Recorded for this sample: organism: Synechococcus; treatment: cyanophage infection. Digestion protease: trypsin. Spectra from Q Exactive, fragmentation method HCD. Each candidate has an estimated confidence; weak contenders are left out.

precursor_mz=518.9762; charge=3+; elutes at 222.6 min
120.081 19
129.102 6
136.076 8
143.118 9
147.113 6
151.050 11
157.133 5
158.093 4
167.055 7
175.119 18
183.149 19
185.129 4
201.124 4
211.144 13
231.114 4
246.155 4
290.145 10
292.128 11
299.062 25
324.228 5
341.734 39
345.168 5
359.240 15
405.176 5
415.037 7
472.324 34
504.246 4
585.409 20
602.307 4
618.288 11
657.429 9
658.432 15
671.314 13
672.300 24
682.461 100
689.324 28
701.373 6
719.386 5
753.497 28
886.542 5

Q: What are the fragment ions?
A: 175.12 (y1); 246.16 (y2); 359.24 (y3); 472.32 (y4); 585.41 (y5); 682.46 (y6); 341.73 (y6++); 753.50 (y7); 405.18 (b3); 504.25 (b4); 618.29 (b5); 689.32 (b6); 158.09 (y1-NH3); 671.31 (b6-H2O); 672.30 (b6-NH3); 157.13 (internal-AL-CO); 183.15 (internal-PL-CO); 185.13 (internal-AL); 211.14 (internal-PL); 324.23 (internal-PLL); 120.08 (immonium F)

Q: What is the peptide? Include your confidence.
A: QFEVNALAPLLLAR
Estimated probability: 90%